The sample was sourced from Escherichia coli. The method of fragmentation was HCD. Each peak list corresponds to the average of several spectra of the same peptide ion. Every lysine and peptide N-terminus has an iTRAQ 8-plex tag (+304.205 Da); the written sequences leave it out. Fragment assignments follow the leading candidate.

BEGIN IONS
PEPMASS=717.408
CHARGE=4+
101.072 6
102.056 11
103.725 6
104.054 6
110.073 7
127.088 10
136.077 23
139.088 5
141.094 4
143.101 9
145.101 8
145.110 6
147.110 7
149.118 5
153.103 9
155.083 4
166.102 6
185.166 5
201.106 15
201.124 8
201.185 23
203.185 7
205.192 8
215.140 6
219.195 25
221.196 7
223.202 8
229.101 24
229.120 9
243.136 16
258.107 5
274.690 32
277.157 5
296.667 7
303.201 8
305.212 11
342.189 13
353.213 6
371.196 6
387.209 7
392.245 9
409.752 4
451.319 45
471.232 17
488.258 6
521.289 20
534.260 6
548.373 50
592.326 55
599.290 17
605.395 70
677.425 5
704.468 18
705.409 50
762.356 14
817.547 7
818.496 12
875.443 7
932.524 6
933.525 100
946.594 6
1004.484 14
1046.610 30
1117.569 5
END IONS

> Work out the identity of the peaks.
101.072: Q immonium, 102.056: E immonium, 104.054: M immonium, 127.088: int. GP-CO, 136.077: Y immonium, 155.083: int. GP, 201.106: int. PM-CO, 201.124: int. LD-CO, 215.140: int. LE-CO, 229.101: int. PM, 229.120: int. LD, 243.136: int. LE, 258.107: int. EQ, 274.690: y(2)++, 277.157: int. YL, 303.201: y(3)++, 305.212: tag ion, 342.189: int. IPM, 371.196: int. LEQ, 392.245: b(1), 451.319: y(1), 471.232: int. PMLE, 521.289: b(2), 534.260: int. LEQY, 548.373: y(2), 592.326: b(3), 599.290: int. PMLEQ, 605.395: y(3), 677.425: a(4), 704.468: y(4), 705.409: b(4), 762.356: int. PMLEQY, 817.547: y(5), 818.496: b(5), 933.525: b(6), 946.594: y(6), 1046.610: b(7)

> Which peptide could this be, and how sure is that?
SEALLDIPMLEQYLELVGPK (confidence 99%)

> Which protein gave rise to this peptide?
Aerobic respiration control sensor protein ArcB (arcB, P0AEC3), residues 661 to 680.